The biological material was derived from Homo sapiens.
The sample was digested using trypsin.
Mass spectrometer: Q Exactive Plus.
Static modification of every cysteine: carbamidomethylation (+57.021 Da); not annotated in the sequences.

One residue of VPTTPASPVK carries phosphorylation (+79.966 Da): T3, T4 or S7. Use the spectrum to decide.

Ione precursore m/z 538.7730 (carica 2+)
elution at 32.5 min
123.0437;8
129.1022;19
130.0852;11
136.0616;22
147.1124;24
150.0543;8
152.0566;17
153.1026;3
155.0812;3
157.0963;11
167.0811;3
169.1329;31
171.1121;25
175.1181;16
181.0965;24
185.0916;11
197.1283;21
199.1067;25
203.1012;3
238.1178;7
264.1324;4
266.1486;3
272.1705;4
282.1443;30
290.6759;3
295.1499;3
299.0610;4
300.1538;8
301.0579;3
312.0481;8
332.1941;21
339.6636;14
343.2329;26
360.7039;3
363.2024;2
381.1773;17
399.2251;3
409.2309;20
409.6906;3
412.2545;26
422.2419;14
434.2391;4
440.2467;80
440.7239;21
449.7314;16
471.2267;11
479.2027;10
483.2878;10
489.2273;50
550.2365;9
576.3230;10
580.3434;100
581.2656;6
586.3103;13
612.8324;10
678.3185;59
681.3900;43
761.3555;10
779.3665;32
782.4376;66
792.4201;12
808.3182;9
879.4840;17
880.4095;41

The assignment to S7 agrees with y6^2 at 339.6636, y5 at 581.2656 and y6 at 678.3185, while the assignment to T4 does not. y6^2 at 339.6636, y6 at 678.3185 and y7 at 779.3665 can be matched with the modification on S7, but not with it on T3. Modification site S7, peptide VPTTPAS[+79.9663]PVK.

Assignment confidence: confident, 99%
Peak labels: y1-H2O 129.1022 | y1-NH3 130.0852 | y1 147.1124 | a2 169.1329 | internal PT-CO 171.1121 | internal PT-H2O 181.0965 | internal TT-H2O 185.0916 | b2 197.1283 | internal PT 199.1067 | internal TT 203.1012 | internal PTT-H2O 282.1443 | y6-H3PO4^2 290.6759 | internal PTT 300.1538 | y6^2 339.6636 | y3 343.2329 | y7-H2O^2 381.1773 | b4 399.2251 | y4-H3PO4 412.2545 | y9-H3PO4^2 440.2467 | y5-H3PO4 483.2878 | y6-H3PO4 580.3434 | y5 581.2656 | y6 678.3185 | y7-H3PO4 681.3900 | y7-H2O 761.3555 | y7 779.3665 | y8-H3PO4 782.4376 | y9-H3PO4 879.4840 | y8 880.4095